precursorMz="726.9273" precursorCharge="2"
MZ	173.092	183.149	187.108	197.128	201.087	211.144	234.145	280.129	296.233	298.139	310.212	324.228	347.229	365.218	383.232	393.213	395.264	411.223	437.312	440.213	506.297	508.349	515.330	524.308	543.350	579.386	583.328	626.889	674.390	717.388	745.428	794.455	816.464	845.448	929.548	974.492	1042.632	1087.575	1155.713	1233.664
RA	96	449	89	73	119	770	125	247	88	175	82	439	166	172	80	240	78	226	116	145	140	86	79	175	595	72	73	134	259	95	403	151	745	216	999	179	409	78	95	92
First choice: EAPLILAAMPVLSK (prob. 99%)
Formula: C67H117N15O18S
Cleavages seen: 10 of 13
Stretches of unproven order: E1-A2, P10-V11, S13-K14
Matched peaks: y2 at 234.145, y3 at 347.229, y5 at 543.350, y6 at 674.390, y7 at 745.428, y8 at 816.464, y9 at 929.548, y10 at 1042.632, y11 at 1155.713, y12++ at 626.889, b2 at 201.087, b3 at 298.139, b4 at 411.223, b5 at 524.308, b3-H2O at 280.129, b4-H2O at 393.213, b5-H2O at 506.297, a2 at 173.092, internal PL-CO at 183.149, internal PV at 197.128, internal PL at 211.144, internal PVL at 310.212, internal PLI at 324.228, internal APLI at 395.264, internal PLIL at 437.312, internal PLILA at 508.349, internal PLILAA at 579.386

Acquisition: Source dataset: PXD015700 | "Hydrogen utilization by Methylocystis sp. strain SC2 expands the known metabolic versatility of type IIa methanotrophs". The sample was obtained from Methylocystis hydrogenophila. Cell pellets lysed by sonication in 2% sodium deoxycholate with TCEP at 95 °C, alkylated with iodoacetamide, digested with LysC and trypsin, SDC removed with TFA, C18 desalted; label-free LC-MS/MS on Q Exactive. Sample details: strain: SC2; material: cells. Proteolytic enzyme: trypsin. Which instrument? Q Exactive.